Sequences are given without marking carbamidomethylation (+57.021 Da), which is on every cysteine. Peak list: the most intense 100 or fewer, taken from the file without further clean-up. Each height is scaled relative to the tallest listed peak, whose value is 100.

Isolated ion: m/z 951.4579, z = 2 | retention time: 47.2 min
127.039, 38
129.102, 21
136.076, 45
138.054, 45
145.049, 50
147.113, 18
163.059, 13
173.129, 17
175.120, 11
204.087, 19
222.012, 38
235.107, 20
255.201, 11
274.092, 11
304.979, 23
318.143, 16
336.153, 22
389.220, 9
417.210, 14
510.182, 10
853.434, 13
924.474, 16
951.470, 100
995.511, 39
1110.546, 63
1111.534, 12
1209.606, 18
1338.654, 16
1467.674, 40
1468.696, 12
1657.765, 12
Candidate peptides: {"YATVEEVDAAMNARPHK": "99%"}
PTMs: none
Elemental formula: C81H128N24O27S
Theoretical neutral mass: 1900.9101 Da
Error: -4.7 ppm
Explained intensity: 46%
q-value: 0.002
Protein match: Heterogeneous nuclear ribonucleoprotein A1 (Hnrnpa1, P49312)
Taxon: Mus musculus
Observed mass: 1900.901 Da
Stretches of unproven order: Y1-A2, M11-H16
Fragment matches: y1-H2O at 129.102, Imm-Y at 136.076, y1 at 147.113, b2 at 235.107, b3-H2O at 318.143, b3 at 336.153, b4-H2O at 417.210, y7 at 853.434, y8 at 924.474, y9 at 995.511, y10 at 1110.546, y11 at 1209.606, y12 at 1338.654, y13 at 1467.674

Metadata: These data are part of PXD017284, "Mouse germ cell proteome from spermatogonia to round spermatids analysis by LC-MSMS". The analysed material came from Mus musculus. Proteomic profiling of mouse male germ cells isolated at nine sub-stages of spermatogenesis, from spermatogonia through meiosis to round spermatids. Each sample's peptides were split into five high-pH fractions and each fraction was analysed three times. Conditions of this sample: material: male germ cells; fraction: fraction 2. Digestion of the proteins employed trypsin. The measurements used Q Exactive HF as the mass spectrometer and HCD for fragmentation.